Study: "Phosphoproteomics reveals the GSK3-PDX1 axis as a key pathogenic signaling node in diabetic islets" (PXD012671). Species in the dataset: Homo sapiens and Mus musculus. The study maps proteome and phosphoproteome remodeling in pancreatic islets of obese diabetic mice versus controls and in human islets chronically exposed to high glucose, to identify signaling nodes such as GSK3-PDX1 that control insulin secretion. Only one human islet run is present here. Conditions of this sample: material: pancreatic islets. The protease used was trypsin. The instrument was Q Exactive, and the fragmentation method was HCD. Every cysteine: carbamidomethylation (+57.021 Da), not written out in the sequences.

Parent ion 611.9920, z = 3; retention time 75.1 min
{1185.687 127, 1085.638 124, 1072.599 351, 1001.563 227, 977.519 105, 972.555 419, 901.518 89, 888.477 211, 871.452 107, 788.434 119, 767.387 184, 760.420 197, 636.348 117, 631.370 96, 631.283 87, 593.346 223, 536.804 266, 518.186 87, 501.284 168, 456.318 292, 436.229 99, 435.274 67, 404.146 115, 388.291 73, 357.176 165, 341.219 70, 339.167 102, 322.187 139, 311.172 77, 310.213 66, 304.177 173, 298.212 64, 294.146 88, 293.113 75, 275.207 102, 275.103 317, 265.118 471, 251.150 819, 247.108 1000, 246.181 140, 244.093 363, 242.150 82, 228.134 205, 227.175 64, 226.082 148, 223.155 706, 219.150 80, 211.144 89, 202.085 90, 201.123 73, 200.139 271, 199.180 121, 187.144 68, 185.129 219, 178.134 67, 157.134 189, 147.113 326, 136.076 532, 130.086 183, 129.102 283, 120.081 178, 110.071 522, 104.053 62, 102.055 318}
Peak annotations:
102.055  a1
129.102  y1-H2O
130.086  y1-NH3
136.076  immonium Y
147.113  y1
265.118  a2
275.103  b2-H2O
275.207  y2
293.113  b2
298.212  internal IIA
339.167  internal ENI-H2O
341.219  internal NII
357.176  internal ENI
388.291  y3
404.146  b3-H2O
436.229  y7-NH3 2+
501.284  y8 2+
518.186  b4-H2O
536.804  y9 2+
593.346  y10 2+
760.420  y6
871.452  y7-NH3
888.477  y7
1001.563  y8
1072.599  y9
1185.687  y10
What it could be:
#1 EYENIIALQENELKK (99%)
Mods: none
Theoretical neutral mass: 1832.9520 Da
Backbone bonds with an ion: 9 of 14
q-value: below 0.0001
From protein: Nucleobindin-2 (NUCB2, P80303)
Precursor neutral mass: 1832.954 Da
Another precursor seems to contribute: HLAISNMPLVK, charge 2, m/z 611.85; its peaks: y2 246.181, b2 251.150, b3 322.187, b4 435.274, y4 456.318, b6 636.348, b7 767.387, y7 788.434, y8 901.518, y9 972.555, b9 977.519, y10 1085.638